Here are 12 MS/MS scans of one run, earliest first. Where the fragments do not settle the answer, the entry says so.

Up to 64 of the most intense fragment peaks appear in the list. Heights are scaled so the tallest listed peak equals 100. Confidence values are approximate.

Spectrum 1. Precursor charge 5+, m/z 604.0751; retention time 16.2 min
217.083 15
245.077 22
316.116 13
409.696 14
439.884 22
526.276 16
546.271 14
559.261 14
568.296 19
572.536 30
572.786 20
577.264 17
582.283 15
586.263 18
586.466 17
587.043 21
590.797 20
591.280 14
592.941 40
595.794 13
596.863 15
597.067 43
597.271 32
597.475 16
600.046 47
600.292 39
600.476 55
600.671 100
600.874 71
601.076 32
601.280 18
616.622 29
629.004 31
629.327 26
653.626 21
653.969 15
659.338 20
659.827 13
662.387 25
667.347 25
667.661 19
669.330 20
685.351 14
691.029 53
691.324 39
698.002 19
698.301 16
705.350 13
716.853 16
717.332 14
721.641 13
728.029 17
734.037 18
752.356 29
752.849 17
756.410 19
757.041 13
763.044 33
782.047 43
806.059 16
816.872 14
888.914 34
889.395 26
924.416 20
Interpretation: no reliable match
Precursor neutral mass: 3015.339 Da

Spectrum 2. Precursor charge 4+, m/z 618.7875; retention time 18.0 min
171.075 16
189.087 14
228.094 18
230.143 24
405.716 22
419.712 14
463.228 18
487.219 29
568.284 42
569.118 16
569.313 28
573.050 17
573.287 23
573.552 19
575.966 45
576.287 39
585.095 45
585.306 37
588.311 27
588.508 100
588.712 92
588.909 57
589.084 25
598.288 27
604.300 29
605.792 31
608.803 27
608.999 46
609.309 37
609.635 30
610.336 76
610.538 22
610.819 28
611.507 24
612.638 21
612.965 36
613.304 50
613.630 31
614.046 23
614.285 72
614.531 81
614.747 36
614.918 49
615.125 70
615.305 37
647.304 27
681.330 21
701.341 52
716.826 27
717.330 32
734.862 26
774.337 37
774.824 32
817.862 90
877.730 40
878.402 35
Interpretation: SQRDLTHSDSESSLHMSDRQR
Confidence in the match: fairly high
Chemical formula: C96H158N36O39S | Mass error: +0.1 ppm | Backbone bonds with an ion: 6 of 20 | Precursor neutral mass: 2471.121 Da | Residues whose order the peaks leave open: S1-D4, L5-H7, S10-E11, S12-D18, R19-R21
Peak labels: 230.143: y(3)++, 419.712: b(7)++, 463.228: b(8)++, 487.219: b(4)+, 608.803: y(10)++, 609.309: y(10)++ isotope, 614.285: p-H2O++++, 614.531: p-NH3++++, 716.826: y(12)++, 717.330: y(12)++ isotope, 774.337: y(13)++, 817.862: y(14)++

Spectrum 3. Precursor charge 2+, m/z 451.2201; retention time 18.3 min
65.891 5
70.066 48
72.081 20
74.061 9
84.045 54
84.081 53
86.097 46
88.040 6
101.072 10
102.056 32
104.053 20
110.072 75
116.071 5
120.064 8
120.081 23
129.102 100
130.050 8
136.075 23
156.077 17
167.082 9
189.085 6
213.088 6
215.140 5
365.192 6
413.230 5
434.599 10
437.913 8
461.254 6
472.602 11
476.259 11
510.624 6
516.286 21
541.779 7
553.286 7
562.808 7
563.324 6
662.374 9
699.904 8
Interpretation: unidentified
Precursor neutral mass: 900.426 Da

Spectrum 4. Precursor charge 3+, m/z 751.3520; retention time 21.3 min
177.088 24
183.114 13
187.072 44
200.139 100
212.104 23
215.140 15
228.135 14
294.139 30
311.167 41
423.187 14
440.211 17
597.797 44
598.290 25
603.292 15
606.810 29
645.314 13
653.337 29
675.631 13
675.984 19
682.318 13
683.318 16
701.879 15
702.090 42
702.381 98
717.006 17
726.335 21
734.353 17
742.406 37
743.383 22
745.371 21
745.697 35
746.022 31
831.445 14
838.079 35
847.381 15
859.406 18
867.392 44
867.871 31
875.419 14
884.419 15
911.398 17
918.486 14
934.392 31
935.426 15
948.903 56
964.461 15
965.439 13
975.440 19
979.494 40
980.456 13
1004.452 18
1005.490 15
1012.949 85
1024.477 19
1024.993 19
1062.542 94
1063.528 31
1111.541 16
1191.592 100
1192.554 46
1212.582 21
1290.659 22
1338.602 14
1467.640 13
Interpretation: NIKYHEEFEKSRMGPSGGEG
Confidence in the match: fairly high
Chemical formula: C96H146N28O33S | Mass error: +0.6 ppm | Backbone bonds with an ion: 9 of 19 | Precursor neutral mass: 2251.034 Da | Residues whose order the peaks leave open: N1-I2, H5-E6, F8-K10, R12-G14, P15-G18, E19-G20
Peak labels: 187.072: y(2)-H2O+, 200.139: a(2)+, 228.135: b(2)+, 847.381: y(9)+, 867.392: y(16)++, 875.419: b(14)++, 934.392: y(10)+, 948.903: y(17)++, 1004.452: y(18)-NH3++, 1012.949: y(18)++, 1024.477: b(18)++, 1338.602: y(13)+, 1467.640: y(14)+

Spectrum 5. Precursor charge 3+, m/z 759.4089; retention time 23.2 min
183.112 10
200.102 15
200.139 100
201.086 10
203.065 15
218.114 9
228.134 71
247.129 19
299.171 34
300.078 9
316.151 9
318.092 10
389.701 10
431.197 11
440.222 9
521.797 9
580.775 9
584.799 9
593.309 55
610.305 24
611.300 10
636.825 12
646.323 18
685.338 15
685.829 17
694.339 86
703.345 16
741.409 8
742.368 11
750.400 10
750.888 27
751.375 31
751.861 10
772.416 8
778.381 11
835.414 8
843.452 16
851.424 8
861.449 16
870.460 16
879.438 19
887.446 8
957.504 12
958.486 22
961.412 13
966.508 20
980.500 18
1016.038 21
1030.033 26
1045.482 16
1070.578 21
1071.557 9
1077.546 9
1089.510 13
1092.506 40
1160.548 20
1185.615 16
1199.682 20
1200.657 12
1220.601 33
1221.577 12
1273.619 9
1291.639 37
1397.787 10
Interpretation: TRHSQPATPTPLQSRTSIVQA
Confidence in the match: fairly high
Chemical formula: C96H162N32O32 | Mass error: +0.7 ppm | Backbone bonds with an ion: 5 of 20 | Precursor neutral mass: 2275.205 Da | Residues whose order the peaks leave open: T1-Q5, P6-A7, P9-T10, P11-V19, Q20-A21
Peak labels: 200.102: y(2)-H2O+, 201.086: y(2)-NH3+, 218.114: y(2)+, 299.171: y(3)-H2O+, 389.701: b(7)++, 440.222: b(8)++, 610.305: b(5)+, 741.409: y(14)-NH3++, 750.400: a(7)+, 778.381: b(7)+, 843.452: y(8)-H2O+, 861.449: b(8)-H2O+, 879.438: b(8)+, 958.486: b(9)-H2O+, 1077.546: b(10)+, 1199.682: y(11)+, 1397.787: y(13)+

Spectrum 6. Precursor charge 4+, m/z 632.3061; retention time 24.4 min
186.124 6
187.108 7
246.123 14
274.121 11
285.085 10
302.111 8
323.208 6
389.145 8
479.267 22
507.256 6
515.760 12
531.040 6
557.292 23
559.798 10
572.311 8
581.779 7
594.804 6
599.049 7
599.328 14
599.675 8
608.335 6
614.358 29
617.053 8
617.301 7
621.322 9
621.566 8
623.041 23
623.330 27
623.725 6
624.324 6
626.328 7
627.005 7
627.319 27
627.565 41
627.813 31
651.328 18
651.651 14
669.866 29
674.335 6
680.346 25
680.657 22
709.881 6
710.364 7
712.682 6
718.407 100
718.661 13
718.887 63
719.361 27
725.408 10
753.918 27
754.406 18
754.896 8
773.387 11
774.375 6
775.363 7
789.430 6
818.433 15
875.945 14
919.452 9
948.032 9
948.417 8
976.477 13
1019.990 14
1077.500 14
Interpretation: VSWDSGGSDEAPPKPSRPGYPSPR
Confidence in the match: high
Chemical formula: C110H164N32O37 | Mass error: +0.7 ppm | Backbone bonds with an ion: 12 of 23 | Precursor neutral mass: 2525.195 Da | Residues whose order the peaks leave open: V1-S2, P13-K14, P15-R17, P18-R24
Peak labels: 187.108: b(2)+, 323.208: internal PPK, 389.145: internal SWD, 479.267: y(13)+++, 557.292: y(10)++, 627.813: p-H2O++++, 651.328: y(19)+++, 669.866: y(12)++, 680.346: y(20)+++, 709.881: y(13)-NH3++, 718.407: y(13)++, 753.918: y(14)++, 773.387: y(7)+, 818.433: y(15)++, 875.945: y(16)++, 919.452: y(17)++, 976.477: y(19)++, 1019.990: y(20)++, 1077.500: y(21)++

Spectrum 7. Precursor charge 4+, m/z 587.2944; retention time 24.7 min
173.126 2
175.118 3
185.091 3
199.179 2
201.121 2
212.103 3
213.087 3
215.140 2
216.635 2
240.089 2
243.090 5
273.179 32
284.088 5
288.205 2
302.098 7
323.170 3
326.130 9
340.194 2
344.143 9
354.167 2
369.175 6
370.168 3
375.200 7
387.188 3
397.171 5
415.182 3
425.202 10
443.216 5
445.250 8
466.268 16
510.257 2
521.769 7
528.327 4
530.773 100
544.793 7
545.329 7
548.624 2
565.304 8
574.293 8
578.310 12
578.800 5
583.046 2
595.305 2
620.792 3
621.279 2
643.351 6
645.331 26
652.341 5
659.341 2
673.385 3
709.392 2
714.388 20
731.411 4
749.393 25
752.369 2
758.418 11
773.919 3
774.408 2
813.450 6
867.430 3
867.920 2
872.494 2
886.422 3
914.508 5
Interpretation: QEILESEEKGDPNKPSGFRSV
Confidence in the match: fairly high
Chemical formula: C100H160N28O37 | Mass error: -0.6 ppm | Backbone bonds with an ion: 6 of 20 | Precursor neutral mass: 2345.148 Da | Residues whose order the peaks leave open: Q1-I3, L4-E5, S6-D11, P12-K14, G17-V21
Peak labels: 354.167: b(3)-NH3+, 375.200: y(7)++, 466.268: b(4)-H2O+, 544.793: y(10)++, 565.304: y(5)+, 583.046: p-NH3++++, 595.305: b(5)-H2O+, 620.792: b(11)-H2O++, 621.279: b(11)-NH3++, 652.341: y(6)+, 659.341: y(18)+++, 749.393: y(7)+, 867.430: y(16)++

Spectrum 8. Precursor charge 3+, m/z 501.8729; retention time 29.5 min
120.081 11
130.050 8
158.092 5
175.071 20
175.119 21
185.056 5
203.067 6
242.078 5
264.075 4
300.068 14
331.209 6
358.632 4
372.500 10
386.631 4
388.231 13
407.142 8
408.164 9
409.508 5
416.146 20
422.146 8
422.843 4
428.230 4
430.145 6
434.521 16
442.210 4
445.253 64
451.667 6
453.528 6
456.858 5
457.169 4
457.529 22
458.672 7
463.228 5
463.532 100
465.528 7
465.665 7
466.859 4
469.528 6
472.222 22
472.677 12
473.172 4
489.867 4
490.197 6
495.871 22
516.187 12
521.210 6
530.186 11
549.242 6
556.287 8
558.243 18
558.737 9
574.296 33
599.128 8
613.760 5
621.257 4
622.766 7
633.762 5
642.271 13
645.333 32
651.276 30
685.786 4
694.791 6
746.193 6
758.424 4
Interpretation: unassigned
Precursor neutral mass: 1502.597 Da

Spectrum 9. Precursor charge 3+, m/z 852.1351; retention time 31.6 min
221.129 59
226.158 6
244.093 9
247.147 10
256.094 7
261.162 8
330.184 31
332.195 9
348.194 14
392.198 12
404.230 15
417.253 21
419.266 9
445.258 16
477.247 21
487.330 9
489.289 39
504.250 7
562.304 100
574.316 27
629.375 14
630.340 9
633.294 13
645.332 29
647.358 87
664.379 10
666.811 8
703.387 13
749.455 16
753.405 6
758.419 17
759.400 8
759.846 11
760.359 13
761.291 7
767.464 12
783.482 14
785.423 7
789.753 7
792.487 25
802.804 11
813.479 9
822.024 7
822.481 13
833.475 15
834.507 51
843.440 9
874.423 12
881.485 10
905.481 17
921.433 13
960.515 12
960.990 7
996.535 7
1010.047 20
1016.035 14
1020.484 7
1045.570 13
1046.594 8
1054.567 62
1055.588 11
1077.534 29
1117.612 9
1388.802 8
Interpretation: ISFVPKETGEHLVHVKKNGQHVA
Confidence in the match: low
Precursor neutral mass: 2553.383 Da
Peak labels: 330.184: b(3)-H2O+, 348.194: b(3)+, 753.405: y(7)+, 785.423: y(21)+++, 881.485: y(8)+, 1045.570: y(19)-H2O++, 1054.567: y(19)++, 1117.612: y(10)+

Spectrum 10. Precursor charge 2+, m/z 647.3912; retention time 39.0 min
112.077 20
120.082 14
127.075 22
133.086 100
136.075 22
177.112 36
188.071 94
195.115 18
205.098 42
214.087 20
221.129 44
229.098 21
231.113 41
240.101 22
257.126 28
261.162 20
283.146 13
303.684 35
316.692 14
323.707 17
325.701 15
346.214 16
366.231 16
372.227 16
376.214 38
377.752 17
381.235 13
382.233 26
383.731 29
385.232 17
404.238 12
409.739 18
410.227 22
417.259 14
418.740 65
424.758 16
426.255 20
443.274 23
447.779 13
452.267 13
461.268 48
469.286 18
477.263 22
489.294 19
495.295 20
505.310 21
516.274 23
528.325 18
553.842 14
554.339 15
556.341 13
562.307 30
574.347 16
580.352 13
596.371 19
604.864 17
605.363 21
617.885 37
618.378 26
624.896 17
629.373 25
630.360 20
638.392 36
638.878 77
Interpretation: no peptide assigned
Precursor neutral mass: 1292.768 Da

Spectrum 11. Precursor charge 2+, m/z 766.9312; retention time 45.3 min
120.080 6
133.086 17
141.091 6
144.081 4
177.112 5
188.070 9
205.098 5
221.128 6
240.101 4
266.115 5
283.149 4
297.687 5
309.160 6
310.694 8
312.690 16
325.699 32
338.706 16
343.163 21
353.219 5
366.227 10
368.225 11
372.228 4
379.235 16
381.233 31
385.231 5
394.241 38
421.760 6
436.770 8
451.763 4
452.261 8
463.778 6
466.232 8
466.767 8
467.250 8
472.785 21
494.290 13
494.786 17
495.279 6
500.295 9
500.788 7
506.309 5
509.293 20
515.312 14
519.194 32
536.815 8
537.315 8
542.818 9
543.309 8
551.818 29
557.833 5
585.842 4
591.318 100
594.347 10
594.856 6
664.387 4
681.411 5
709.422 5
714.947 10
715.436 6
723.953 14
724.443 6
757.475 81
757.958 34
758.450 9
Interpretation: no peptide assigned
Precursor neutral mass: 1531.848 Da

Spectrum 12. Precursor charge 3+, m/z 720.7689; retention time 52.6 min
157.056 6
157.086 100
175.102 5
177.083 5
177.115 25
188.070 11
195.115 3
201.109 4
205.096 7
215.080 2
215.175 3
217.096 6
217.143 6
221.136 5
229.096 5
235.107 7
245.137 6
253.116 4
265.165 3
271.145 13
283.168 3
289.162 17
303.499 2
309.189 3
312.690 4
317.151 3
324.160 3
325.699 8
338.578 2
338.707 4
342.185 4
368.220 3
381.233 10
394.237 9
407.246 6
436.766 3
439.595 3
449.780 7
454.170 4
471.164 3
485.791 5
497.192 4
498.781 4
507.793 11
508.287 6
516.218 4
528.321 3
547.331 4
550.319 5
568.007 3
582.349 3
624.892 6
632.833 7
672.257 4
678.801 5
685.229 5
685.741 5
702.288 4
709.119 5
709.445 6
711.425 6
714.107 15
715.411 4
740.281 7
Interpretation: no peptide assigned
Precursor neutral mass: 2159.285 Da

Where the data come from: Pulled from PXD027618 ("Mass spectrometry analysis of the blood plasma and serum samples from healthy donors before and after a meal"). Source organism: Homo sapiens. Healthy donors gave serum before a meal and 3, 5, 7 and 9 h after a meal to follow how microbiota-derived (non-human) peptides in the bloodstream change over time after food intake. Serum peptidomes were searched against a combined human and human-microbiota protein database. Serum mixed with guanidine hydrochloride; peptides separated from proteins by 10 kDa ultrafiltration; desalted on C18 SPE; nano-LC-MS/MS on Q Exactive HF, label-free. Sample conditions: material: blood serum; clinical group: healthy; extract: endogenous peptides (below 10 kDa ultrafiltrate, C18 desalted). Take into account that no protease digestion was applied to these peptides. Instrument of acquisition: Q Exactive HF.